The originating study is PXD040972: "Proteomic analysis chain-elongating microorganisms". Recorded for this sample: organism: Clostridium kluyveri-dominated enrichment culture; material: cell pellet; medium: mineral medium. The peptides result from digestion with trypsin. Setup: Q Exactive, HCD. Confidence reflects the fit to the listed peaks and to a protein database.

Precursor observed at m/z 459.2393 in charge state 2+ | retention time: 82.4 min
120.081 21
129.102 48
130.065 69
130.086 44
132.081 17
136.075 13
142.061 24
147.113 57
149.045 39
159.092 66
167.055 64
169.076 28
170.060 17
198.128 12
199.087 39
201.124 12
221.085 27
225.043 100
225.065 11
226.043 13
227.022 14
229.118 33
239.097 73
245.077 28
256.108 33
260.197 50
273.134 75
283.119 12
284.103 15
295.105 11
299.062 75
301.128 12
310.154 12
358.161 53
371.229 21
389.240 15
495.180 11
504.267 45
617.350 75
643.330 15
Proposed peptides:
- NWLDEIK, very strong, 99%
Modified residues: none | Elemental formula: C42H64N10O13 | Intensity explained: 42% | Backbone bonds with an ion: 5 of 6 | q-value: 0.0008 | Observed mass: 916.464 Da | Stretches of unproven order: N1-W2
Peak annotations: 147.113 y1; 260.197 y2; 389.240 y3; 504.267 y4; 617.350 y5; 301.128 b2; 129.102 y1-H2O; 130.086 y1-NH3; 371.229 y3-H2O; 283.119 b2-H2O; 284.103 b2-NH3; 273.134 a2; 358.161 int LDE; 159.092 W immonium